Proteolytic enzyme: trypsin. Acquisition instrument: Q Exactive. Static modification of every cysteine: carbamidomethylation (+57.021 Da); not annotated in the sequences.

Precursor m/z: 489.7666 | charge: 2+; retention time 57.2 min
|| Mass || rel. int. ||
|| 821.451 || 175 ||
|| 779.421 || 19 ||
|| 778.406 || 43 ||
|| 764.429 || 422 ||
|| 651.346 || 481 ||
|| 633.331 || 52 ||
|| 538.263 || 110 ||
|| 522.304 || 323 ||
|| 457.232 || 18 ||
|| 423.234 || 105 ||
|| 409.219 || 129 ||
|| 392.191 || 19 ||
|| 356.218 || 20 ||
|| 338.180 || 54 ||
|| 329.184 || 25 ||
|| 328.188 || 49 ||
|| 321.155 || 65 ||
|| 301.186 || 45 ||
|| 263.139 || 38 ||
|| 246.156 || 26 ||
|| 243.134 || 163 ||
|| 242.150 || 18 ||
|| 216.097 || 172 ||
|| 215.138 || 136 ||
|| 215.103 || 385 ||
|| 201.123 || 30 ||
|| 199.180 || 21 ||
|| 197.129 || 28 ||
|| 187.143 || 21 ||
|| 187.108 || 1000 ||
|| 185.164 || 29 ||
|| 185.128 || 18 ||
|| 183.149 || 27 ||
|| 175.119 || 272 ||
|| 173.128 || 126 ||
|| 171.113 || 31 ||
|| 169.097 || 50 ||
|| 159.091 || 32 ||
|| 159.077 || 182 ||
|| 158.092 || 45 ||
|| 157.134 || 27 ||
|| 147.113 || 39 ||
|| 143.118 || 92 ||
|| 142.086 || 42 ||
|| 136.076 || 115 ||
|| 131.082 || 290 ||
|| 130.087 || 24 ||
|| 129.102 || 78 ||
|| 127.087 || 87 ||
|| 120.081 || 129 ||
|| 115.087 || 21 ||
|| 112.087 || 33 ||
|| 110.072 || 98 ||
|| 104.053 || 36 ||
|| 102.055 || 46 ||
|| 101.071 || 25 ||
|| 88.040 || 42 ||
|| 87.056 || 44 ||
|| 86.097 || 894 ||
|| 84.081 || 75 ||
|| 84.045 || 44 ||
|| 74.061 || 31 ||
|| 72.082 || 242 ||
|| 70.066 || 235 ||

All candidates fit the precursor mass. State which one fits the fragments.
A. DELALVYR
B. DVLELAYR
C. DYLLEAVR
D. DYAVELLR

B, peptide DVLELAYR. Tally of matched b and y ions: 2 for A, 9 for B, 1 for C and 1 for D.

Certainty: confident
Identified fragments: immonium V (72.082), immonium E-H2O (84.045), immonium L/I (86.097), a1 (88.040), immonium E (102.055), immonium R-NH3 (112.087), immonium Y (136.076), internal-LA-CO (157.134), y1-NH3 (158.092), y1 (175.119), internal-LA (185.128), a2 (187.108), b2 (215.103), internal-LE-CO (215.138), internal-LE (243.134), y2-NH3 (321.155), b3 (328.188), y2 (338.180), internal-LEL (356.218), y3-NH3 (392.191), y3 (409.219), b4 (457.232), y4 (522.304), y5-H2O (633.331), y5 (651.346), y6 (764.429)